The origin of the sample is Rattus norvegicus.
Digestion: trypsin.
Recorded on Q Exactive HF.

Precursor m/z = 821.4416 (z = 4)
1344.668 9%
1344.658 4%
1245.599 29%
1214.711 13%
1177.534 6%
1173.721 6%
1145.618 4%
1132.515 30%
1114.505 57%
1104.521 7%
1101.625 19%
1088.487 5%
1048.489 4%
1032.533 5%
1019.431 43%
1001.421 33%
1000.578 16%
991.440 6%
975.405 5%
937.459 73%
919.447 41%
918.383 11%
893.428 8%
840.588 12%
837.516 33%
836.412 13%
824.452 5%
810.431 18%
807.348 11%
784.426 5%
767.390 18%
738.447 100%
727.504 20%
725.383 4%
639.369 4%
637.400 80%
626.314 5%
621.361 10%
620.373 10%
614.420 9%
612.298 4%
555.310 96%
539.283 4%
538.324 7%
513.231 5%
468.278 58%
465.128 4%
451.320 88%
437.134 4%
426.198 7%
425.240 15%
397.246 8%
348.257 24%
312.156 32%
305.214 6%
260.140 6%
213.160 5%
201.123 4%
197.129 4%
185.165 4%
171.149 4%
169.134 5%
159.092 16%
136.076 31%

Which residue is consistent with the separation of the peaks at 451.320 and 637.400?
The two peaks differ by 186.080; this matches tryptophan (W), residue mass 186.079.

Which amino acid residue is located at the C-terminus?
The residue is lysine (K).

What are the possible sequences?
1) [TMTpro]-YSPDC[Trioxidation]TIIVVSNPVDILTYVTWK[TMTpro]	probable

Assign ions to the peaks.
136.08 = immonium Y, 159.09 = immonium W, 169.13 = internal PV-CO, 185.17 = internal IV-CO, 197.13 = internal PV, 201.12 = internal VT, 213.16 = internal IV, 305.21 = cleaved tag, 312.16 = internal PVD, 425.24 = internal PVDI, 426.20 = internal NPVD, 451.32 = y_1, 465.13 = internal PDC[Trioxidation]T, 468.28 = b_1, 538.32 = internal PVDIL, 555.31 = b_2, 620.37 = y_2-NH3, 637.40 = y_2, 639.37 = internal PVDILT, 738.45 = y_3, 767.39 = b_4, 837.52 = y_4, 918.38 = b_5, 991.44 = a_6, 1000.58 = y_5, 1001.42 = b_6-H2O, 1019.43 = b_6, 1101.63 = y_6, 1104.52 = a_7, 1114.51 = b_7-H2O, 1132.52 = b_7, 1214.71 = y_7, 1245.60 = b_8, 1344.67 = b_9

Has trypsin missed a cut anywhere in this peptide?
Zero missed sites.

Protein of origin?
L-lactate dehydrogenase B chain (Ldhb, P42123), residues 128 to 150.